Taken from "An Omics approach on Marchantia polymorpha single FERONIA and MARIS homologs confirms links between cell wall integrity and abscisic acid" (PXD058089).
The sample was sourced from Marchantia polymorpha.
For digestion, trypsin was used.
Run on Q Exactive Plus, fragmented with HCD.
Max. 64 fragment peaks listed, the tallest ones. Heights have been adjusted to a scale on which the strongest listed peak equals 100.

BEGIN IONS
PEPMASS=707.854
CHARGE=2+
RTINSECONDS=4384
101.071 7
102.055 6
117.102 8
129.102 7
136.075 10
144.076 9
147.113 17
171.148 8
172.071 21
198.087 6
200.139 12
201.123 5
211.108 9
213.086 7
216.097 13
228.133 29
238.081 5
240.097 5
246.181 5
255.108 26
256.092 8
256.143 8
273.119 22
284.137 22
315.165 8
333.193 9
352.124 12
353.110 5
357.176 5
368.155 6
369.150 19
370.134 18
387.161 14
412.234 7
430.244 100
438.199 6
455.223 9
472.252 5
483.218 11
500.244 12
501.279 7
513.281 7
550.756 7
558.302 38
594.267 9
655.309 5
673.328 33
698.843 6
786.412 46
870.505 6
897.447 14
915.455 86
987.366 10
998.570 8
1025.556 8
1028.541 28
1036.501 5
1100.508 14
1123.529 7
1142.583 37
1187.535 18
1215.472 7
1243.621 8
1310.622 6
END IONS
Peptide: NGTNIEIDGAPWK
Confidence: high
Modifications: none
Monoisotopic mass: 1413.6888 Da
Protein match: Elongation factor P (AXG93_3158s1010, A0A176VM00)
Protein's organism: Marchantia polymorpha
Order taken from the database: N1-G2
Ion assignments: E immonium (102.06); y(1)-H2O (129.10); a(2) (144.08); y(1) (147.11); b(2) (172.07); int. TN-H2O (198.09); int. NI-CO (200.14); int. TN (216.10); int. NI (228.13); b(3)-H2O (255.11); b(3)-NH3 (256.09); int. PW-CO (256.14); b(3) (273.12); int. PW (284.14); y(2) (333.19); int. NIE (357.18); b(4)-H2O (369.15); b(4)-NH3 (370.13); b(4) (387.16); y(3)-H2O (412.23); y(3) (430.24); a(5) (472.25); b(5)-NH3 (483.22); b(5) (500.24); y(4) (501.28); y(5) (558.30); y(6) (673.33); prec-H2O^2 (698.84); y(7) (786.41); y(8)-H2O (897.45); y(8) (915.46); y(9) (1028.54); y(10) (1142.58); y(11) (1243.62)